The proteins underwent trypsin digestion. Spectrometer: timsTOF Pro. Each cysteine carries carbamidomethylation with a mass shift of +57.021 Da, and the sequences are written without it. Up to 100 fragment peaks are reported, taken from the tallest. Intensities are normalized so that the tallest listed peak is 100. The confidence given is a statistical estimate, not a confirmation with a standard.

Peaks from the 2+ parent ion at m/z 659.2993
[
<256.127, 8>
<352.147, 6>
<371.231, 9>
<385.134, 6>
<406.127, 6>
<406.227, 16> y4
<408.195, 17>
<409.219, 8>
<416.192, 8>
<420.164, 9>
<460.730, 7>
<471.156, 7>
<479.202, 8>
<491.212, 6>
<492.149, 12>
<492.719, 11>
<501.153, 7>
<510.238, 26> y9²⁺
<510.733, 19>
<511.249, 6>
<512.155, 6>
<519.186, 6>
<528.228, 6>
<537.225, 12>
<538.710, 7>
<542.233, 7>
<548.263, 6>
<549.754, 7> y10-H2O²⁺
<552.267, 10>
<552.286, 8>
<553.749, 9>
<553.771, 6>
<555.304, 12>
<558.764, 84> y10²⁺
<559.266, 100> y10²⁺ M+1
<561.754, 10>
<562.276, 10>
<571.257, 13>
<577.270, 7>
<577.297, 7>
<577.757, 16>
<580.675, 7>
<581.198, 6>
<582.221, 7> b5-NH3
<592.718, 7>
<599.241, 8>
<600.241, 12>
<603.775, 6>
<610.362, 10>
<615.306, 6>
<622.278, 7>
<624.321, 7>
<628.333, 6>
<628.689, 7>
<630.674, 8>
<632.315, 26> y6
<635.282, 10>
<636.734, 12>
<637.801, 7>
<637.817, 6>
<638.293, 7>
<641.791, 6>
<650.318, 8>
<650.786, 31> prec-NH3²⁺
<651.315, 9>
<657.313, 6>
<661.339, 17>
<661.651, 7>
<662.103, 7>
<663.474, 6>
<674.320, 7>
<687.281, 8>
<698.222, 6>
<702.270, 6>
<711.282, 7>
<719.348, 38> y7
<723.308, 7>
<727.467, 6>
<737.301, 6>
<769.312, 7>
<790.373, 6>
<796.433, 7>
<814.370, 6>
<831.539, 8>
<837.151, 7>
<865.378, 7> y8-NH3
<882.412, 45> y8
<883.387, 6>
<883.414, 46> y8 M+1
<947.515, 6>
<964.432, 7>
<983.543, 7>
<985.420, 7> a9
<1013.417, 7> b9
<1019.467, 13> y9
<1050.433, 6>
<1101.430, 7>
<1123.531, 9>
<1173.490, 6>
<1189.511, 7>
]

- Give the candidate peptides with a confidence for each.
  SNPHYSPETSAK
Reliability: almost certain, 99%
Other possibilities: -

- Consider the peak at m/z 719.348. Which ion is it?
  Assignment for m/z 719.348: y7, i.e. the last 7 residues (SPETSAK), charge 1+.

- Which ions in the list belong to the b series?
  b9.